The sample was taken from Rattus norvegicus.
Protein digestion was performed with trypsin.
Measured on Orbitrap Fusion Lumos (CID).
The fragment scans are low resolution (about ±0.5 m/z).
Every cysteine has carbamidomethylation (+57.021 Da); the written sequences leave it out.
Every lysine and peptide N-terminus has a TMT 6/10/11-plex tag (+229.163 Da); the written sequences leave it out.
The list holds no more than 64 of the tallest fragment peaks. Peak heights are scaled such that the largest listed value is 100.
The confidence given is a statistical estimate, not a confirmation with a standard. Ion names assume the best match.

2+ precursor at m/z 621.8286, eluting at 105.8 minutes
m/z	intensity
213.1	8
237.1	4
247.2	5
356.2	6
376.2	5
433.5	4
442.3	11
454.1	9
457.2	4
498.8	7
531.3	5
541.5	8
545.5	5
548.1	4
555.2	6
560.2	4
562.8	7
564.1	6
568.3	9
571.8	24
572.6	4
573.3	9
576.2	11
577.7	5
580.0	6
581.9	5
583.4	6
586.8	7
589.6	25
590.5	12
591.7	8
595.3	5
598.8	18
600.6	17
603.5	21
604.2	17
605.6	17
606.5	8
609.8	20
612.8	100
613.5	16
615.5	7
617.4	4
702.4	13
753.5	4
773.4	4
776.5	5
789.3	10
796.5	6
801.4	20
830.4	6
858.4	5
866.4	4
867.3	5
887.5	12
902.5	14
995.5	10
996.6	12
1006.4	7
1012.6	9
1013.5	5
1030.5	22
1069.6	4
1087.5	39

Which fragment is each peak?
y2 +GH at 213.1, y4 +TQ at 442.3, b3 +TLE at 573.3, b4 +E at 702.4, b5 +V at 801.4, b6 +T at 902.5, b7 +Q at 1030.5, b8 +G at 1087.5, b7-H2O at 1012.6, b8-H2O at 1069.6, precursor-H2O++ at 612.8

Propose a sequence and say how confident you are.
{"TLEEVTQGH": "99%"}